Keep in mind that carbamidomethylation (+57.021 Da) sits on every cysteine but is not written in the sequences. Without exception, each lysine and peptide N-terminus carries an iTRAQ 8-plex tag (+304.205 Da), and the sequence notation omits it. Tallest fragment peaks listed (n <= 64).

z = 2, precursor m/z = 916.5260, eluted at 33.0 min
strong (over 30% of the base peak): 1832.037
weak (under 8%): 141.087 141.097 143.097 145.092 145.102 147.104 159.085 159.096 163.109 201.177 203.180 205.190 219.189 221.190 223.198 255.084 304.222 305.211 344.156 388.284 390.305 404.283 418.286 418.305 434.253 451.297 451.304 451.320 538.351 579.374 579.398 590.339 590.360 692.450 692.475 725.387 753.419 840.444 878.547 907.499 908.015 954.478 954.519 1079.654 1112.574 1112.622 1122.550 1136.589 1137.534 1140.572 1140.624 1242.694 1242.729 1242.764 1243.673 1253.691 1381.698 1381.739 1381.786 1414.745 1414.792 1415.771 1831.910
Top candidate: LGDYSNWLQK - 99%
Chemical formula: C70[13C]14H130N20[15N]2O23 | Calculated monoisotopic mass: 1831.0090 Da | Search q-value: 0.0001 | Source protein: Senescence-associated protein (Ahy_A01g001430, A0A445EN95) | Precursor neutral mass: 1831.037 Da | Stretches of unproven order: G2-D3
Assigned peaks: 451.32: y1, 579.37: y2, 692.45: y3, 878.55: y4, 1242.69: y7, 1414.75: y9, 418.31: b1, 590.34: b3, 753.42: b4, 840.44: b5, 954.48: b6, 1140.57: b7, 1381.70: b9, 1122.55: b7-18, 390.31: a1, 1112.57: a7, 907.50: prec-18(2+), 908.02: prec-17(2+)

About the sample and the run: The sample was taken from Arachis hypogaea. Recorded for this sample: run type: fraction series; material: shell; extract: high-pH reversed-phase peptide fraction; itraq channels: mixed treatment conditions. Digestion of the proteins employed trypsin. Measurements were performed with TripleTOF 5600 as the instrument.